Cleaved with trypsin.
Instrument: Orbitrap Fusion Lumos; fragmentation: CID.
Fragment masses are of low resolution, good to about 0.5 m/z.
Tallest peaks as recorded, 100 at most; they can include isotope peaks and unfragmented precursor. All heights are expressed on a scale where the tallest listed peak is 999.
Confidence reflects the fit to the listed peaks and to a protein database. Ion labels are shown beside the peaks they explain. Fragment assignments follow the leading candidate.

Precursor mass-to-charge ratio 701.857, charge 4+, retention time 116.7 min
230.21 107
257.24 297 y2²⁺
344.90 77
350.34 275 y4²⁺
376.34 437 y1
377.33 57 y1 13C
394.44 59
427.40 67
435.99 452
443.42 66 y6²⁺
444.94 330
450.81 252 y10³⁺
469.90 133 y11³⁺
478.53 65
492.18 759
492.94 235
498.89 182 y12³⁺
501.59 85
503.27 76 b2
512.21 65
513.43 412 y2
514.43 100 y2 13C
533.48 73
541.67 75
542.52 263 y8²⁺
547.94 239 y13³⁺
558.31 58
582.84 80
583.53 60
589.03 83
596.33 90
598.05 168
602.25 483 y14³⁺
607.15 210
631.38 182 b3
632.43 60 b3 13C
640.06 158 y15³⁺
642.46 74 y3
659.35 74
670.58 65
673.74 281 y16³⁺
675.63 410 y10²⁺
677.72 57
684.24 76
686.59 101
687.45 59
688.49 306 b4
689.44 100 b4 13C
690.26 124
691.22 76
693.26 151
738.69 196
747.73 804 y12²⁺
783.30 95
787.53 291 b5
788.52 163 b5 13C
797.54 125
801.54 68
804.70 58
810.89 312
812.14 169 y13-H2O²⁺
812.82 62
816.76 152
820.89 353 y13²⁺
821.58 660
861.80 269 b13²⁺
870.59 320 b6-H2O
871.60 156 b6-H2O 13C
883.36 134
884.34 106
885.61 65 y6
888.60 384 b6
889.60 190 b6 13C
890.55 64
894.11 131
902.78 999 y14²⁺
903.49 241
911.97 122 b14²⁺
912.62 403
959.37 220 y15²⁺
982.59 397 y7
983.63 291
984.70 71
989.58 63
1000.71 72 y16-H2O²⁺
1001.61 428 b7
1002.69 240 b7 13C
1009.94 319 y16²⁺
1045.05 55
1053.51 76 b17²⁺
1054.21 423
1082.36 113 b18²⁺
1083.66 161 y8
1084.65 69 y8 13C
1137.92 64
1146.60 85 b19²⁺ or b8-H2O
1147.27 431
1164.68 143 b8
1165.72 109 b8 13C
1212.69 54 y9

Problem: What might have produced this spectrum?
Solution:
- [TMT6plex]-SWQGVTIYFSGHETPGEGEHK[TMT6plex] [high, 99%]

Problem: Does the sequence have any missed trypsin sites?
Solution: No missed cleavages.

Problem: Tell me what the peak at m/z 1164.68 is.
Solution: At m/z 1164.68 the ion is b8, which denotes the first 8 residues (SWQGVTIY), charge 1+.